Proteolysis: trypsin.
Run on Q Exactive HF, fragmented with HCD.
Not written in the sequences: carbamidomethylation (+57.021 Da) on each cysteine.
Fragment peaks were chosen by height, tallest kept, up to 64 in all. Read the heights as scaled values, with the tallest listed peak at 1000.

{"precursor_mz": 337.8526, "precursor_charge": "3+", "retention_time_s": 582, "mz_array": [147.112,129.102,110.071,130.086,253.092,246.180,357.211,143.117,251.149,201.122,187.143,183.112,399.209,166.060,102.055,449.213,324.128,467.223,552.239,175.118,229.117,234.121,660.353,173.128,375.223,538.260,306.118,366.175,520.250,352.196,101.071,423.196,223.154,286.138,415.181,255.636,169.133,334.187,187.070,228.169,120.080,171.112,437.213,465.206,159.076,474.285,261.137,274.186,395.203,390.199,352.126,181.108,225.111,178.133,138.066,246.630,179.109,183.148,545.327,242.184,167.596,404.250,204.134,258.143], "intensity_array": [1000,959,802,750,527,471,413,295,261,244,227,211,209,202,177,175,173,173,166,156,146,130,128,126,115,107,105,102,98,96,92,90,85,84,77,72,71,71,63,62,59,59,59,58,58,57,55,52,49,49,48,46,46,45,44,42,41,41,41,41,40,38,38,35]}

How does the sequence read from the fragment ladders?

From precursor m/z 337.8526 and charge 3+, the neutral mass comes to 1010.536 Da.

y fragments, read from the C-terminus, starting with one water and one proton (19.018):
y1 147.112: +128.094 = K
y2 246.180: +99.068 = V
y3 375.223: +129.043 = E
y4 474.285: +99.062 = V
y5 545.327: +71.042 = A
y6 660.353: +115.026 = D
Taking the last y ion from MH+ leaves 351.19 = a gap that this step does not resolve

With a proton (1.007) as the starting point, the b ladder from the N-terminus reads:
b? 352.196: +351.189 = a gap that this step does not resolve
b? 467.223: +115.027 = D
b? 538.260: +71.037 = A

From these steps alone: [351.189 Da]DAVEVK.

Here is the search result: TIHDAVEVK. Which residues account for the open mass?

TIH accounts for the 351.189 gap (calc. 351.191).
Peptide mass: 1010.540 Da (calculated).

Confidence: almost certain, 99%
Annotated peaks:
147.112 y1
129.102 y1-H2O
110.071 immonium H
130.086 y1-NH3
253.092 internal HD
246.180 y2
357.211 y3-H2O
143.117 internal AV-CO
251.149 internal IH
201.122 internal VE-CO
187.143 a2
399.209 y7++
102.055 immonium E
449.213 b4-H2O
324.128 internal HDA
467.223 b4
229.117 internal VE
660.353 y6
375.223 y3
538.260 b5
366.175 internal IHD
520.250 b5-H2O
352.196 b3
423.196 internal HDAV
223.154 internal IH-CO
286.138 internal DAV
415.181 internal DAVE
334.187 b3-H2O
187.070 internal DA
228.169 y2-H2O
171.112 internal AV
437.213 internal IHDA
159.076 internal DA-CO
474.285 y4
225.111 b4-H2O++
179.109 y3-H2O++
545.327 y5
167.596 b3-H2O++